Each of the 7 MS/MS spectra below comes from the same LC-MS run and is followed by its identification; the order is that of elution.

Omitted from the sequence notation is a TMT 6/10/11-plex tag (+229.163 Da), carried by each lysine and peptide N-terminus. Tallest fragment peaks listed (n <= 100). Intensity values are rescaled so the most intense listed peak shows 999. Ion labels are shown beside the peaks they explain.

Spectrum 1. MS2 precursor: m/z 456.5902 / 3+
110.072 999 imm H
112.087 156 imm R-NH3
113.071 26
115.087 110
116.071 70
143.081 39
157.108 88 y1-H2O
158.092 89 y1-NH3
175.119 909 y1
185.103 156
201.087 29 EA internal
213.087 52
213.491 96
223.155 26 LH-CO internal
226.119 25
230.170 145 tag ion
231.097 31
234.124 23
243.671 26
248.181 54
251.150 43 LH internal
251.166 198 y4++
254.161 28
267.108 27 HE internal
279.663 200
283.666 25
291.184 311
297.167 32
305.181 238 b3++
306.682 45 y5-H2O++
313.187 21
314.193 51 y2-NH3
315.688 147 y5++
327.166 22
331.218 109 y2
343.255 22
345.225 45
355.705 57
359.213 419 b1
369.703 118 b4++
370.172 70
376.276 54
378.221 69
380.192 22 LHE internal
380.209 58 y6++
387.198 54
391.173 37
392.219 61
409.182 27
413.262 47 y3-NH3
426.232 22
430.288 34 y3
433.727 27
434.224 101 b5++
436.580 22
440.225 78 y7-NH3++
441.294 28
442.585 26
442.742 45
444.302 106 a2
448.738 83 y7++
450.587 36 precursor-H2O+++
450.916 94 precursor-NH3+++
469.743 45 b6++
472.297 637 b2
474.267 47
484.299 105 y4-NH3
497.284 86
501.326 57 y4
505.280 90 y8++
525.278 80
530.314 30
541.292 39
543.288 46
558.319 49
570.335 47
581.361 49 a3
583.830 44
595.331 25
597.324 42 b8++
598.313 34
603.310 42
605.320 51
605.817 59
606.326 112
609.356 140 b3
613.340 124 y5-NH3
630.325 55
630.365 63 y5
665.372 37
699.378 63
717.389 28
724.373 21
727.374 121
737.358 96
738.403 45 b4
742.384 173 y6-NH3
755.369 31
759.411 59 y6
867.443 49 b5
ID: ELHEEAVRR - near certain

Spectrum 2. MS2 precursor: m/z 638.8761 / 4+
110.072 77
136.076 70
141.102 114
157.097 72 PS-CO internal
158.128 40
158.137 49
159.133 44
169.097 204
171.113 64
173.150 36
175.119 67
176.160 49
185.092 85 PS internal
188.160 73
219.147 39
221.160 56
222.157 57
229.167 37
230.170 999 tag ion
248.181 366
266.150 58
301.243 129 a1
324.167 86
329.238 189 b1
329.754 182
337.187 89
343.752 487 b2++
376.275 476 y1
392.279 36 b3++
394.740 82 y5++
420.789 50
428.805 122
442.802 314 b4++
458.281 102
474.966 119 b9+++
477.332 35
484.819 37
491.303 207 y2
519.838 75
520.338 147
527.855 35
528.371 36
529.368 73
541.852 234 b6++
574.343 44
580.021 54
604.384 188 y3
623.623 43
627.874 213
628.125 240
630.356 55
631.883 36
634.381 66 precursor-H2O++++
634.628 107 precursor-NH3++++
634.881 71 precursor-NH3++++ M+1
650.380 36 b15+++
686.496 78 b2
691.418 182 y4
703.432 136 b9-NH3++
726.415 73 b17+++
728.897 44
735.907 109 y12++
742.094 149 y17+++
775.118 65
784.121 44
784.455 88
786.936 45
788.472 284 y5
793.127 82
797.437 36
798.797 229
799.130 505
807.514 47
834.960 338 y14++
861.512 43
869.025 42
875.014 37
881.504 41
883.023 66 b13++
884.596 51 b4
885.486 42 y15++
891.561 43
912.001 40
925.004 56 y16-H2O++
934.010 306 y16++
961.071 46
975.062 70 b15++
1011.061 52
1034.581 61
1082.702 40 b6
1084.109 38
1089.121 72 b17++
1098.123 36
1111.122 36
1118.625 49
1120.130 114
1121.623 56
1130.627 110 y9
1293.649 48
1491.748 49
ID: VKPTPTPSRPSGTPSLDK - near certain

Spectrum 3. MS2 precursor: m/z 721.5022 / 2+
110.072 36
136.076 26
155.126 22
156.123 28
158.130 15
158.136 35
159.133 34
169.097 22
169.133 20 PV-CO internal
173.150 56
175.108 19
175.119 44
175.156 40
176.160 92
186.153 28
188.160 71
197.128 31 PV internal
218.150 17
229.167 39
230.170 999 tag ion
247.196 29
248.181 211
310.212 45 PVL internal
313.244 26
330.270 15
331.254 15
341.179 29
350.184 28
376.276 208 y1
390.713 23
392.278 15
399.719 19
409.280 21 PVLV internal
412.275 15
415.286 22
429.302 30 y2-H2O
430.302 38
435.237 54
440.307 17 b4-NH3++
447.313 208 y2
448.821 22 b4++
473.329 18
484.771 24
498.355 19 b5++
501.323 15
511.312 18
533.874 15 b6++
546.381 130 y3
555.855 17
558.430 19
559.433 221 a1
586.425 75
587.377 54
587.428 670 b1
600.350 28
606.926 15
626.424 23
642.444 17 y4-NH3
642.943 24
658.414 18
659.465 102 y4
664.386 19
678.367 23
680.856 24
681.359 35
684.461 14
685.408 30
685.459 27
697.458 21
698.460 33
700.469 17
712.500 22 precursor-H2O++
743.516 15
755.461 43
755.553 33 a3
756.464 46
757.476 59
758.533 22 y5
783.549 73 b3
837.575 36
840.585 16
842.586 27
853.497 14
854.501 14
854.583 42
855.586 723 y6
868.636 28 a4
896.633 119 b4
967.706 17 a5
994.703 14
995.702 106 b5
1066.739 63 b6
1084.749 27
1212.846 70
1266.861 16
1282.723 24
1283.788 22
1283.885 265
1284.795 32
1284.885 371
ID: KPVLVAK - near certain
Probable second peptide in the scan: PLSGTPAPNK (2+), giving y3 587.377, y4 658.414, b5 685.408, y5 755.461, b7 853.497

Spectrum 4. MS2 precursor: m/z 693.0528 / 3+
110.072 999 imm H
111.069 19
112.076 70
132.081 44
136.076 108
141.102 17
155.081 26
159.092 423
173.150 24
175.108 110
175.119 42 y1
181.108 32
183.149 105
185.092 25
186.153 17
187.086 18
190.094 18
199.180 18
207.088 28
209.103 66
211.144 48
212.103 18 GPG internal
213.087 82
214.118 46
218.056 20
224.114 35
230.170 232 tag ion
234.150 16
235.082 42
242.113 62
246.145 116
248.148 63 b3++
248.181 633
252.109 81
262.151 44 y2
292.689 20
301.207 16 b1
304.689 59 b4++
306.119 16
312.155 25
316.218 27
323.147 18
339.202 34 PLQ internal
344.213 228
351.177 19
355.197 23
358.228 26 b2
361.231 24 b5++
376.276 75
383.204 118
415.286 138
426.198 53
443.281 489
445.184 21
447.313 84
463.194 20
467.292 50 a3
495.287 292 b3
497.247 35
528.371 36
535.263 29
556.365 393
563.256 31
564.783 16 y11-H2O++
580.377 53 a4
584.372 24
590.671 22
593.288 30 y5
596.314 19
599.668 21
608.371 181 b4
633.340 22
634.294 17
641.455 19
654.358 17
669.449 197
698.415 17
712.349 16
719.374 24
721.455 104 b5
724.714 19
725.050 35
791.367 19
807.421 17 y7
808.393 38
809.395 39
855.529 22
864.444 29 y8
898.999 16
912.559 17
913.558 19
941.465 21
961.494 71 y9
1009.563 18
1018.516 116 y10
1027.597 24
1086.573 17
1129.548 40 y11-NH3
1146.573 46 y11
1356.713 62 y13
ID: AGHIIPLQGPGLTTTESR - near certain

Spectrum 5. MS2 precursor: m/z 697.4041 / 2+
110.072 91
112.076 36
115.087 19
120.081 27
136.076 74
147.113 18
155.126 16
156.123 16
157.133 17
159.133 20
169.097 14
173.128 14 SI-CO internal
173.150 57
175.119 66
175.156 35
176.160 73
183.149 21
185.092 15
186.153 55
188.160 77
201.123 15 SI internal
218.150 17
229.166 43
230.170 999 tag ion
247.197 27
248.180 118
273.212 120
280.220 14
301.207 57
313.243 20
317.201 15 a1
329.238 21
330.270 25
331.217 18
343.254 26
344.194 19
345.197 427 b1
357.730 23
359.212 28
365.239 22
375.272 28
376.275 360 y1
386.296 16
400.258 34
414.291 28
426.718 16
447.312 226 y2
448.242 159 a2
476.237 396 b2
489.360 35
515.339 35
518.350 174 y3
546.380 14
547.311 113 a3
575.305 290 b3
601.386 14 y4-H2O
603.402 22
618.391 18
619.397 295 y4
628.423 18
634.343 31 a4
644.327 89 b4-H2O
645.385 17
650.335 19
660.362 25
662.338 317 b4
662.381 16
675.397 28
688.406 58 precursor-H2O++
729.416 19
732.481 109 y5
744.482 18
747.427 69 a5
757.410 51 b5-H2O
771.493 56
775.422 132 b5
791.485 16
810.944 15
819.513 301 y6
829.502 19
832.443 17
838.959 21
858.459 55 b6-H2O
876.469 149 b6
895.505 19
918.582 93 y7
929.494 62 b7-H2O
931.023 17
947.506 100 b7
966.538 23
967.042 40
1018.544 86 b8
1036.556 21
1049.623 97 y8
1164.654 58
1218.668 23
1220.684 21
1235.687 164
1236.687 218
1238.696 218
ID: DMVSITAAK - near certain

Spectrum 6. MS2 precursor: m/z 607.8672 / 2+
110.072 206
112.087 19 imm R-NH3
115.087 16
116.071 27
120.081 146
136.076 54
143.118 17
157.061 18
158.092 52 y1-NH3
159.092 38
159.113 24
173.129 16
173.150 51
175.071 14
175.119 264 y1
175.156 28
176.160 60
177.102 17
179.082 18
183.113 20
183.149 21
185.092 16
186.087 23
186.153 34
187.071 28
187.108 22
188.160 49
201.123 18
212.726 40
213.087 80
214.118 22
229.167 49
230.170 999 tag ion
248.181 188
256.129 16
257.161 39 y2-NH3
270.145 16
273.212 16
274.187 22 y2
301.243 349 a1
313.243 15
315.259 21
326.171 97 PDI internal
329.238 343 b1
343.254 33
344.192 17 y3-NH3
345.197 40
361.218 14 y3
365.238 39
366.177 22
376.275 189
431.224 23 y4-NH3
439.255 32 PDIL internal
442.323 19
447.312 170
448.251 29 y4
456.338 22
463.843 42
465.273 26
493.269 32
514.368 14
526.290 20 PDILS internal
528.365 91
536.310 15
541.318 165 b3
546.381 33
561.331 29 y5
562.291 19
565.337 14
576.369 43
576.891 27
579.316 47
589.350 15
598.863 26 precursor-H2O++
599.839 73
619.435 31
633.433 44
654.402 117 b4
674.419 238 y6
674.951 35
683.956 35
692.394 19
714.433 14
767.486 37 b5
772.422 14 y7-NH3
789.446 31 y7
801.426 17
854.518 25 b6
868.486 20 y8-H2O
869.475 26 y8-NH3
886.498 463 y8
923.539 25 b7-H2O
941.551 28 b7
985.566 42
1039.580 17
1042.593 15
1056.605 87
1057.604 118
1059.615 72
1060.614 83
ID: VPDILSSVR - near certain

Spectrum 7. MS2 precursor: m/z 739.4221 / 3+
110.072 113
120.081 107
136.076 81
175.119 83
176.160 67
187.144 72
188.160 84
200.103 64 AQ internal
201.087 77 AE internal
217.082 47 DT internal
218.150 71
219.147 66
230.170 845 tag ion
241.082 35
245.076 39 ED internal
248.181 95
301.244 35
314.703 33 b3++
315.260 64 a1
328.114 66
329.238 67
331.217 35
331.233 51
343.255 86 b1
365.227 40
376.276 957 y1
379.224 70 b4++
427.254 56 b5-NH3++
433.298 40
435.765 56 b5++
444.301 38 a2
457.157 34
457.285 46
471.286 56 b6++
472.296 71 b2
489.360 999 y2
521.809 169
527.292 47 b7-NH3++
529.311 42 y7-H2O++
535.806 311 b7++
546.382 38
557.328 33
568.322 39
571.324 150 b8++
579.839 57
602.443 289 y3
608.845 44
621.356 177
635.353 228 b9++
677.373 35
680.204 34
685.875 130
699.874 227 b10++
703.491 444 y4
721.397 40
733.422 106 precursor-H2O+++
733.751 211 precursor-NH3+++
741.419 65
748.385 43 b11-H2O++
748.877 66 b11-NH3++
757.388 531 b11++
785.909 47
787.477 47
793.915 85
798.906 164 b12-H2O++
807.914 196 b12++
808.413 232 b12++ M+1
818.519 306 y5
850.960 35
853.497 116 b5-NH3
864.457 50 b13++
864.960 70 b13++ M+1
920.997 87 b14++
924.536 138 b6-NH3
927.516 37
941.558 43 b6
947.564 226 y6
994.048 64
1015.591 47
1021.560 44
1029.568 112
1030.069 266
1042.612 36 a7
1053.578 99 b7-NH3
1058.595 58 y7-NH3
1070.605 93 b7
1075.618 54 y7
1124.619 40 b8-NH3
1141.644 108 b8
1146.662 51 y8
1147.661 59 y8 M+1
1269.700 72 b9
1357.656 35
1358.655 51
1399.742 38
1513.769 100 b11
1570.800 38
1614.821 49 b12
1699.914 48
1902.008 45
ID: IERELAEAQEDTILK - near certain

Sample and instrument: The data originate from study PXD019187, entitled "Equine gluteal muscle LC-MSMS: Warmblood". Species of origin: Equus caballus. Recorded for this sample: strain: Warmblood; material: gluteus medius muscle; mixed groups: myofibrillar myopathy and control horses in one TMT10 set; extract: RIPA buffer protein extract, tryptic peptides. Cleaved with trypsin. Analysis was carried out on Q Exactive HF.